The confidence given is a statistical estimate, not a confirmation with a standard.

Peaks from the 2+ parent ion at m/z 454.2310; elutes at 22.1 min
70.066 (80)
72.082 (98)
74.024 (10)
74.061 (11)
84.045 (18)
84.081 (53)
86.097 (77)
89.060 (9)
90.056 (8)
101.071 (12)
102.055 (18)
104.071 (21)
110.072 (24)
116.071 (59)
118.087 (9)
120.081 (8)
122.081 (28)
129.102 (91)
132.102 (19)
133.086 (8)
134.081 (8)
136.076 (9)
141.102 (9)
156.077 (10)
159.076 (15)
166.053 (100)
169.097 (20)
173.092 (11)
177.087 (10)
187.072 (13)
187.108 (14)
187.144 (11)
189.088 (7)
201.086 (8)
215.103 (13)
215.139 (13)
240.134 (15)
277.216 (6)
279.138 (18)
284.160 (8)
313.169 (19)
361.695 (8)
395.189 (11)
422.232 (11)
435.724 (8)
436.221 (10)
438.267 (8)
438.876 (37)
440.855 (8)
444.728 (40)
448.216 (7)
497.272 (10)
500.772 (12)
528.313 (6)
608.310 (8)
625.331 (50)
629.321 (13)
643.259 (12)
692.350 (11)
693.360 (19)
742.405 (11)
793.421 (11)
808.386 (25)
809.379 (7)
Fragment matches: {"y1": 166.053, "y2": 279.138, "y6": 693.360, "y7": 808.386, "b2": 215.103, "b6": 629.321, "b7": 742.405, "y1-64": 102.055, "y2-64": 215.139, "a2": 187.108, "precursor-64^2": 422.232, "immonium V": 72.082, "immonium Q-17": 84.045, "immonium K-17": 84.081, "immonium L/I": 86.097, "immonium Q": 101.071}
Peptide: VDKQSALM[Oxidation], probable
Modified residues: oxidation on M8 | Monoisotopic mass: 906.4481 Da | Error: -0.7 ppm | Cleavages seen: 4 of 7 | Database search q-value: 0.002 | Species: Homo sapiens | Order not shown by the fragments: K3-A6

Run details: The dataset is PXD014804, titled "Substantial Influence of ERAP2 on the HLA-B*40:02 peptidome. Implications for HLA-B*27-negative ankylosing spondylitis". Species of origin: Homo sapiens. The sample: strain: HMy2.C1R transfected with HLA-B*40:02; material: B lymphoblastoid cells; extract: HLA class I-bound peptides (W6/32 immunoaffinity, acid elution). These are peptides measured without any protease digest. MS/MS on Q Exactive, fragmentation by HCD.